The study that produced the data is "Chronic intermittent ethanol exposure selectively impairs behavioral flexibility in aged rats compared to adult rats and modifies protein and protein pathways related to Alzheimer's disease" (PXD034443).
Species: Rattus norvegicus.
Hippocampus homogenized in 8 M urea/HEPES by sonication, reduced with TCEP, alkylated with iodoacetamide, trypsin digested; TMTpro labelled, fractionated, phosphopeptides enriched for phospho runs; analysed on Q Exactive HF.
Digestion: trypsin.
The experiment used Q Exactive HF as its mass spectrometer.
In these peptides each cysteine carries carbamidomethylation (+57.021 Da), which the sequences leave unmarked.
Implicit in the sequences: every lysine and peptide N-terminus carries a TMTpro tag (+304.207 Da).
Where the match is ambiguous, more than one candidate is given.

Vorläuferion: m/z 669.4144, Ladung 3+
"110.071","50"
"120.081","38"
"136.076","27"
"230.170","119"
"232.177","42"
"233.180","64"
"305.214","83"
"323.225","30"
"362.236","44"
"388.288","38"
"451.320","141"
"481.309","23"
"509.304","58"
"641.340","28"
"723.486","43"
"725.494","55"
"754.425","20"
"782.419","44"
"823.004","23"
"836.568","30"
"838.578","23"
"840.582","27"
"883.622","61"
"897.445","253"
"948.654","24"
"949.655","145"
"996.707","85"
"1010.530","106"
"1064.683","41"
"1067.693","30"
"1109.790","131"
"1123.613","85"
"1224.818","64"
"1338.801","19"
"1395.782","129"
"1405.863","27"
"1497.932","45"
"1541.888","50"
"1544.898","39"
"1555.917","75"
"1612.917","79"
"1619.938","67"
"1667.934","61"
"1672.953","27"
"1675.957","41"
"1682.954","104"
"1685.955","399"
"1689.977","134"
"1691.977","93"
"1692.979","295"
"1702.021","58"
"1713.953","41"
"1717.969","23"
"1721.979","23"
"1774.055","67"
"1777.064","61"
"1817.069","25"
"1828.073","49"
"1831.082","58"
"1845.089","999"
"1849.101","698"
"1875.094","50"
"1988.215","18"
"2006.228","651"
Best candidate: GFCIDILKK
Conf.: 99%
Modifications: only the fixed ones
Molecular formula: C74[13C]21H159N15[15N]6O22S
Error: -0.1 ppm
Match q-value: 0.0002
Observed mass: 2005.221 Da
Matched peaks: {"120.081": "Imm-F", "305.214": "intact tag", "362.236": "b1", "451.320": "y1", "481.309": "a2", "509.304": "b2", "641.340": "a3", "754.425": "a4", "782.419": "b4", "823.004": "y8^2", "883.622": "y2", "897.445": "b5", "996.707": "y3", "1010.530": "b6", "1109.790": "y4", "1123.613": "b7", "1224.818": "y5", "1497.932": "y7", "1555.917": "b8", "2006.228": "parent"}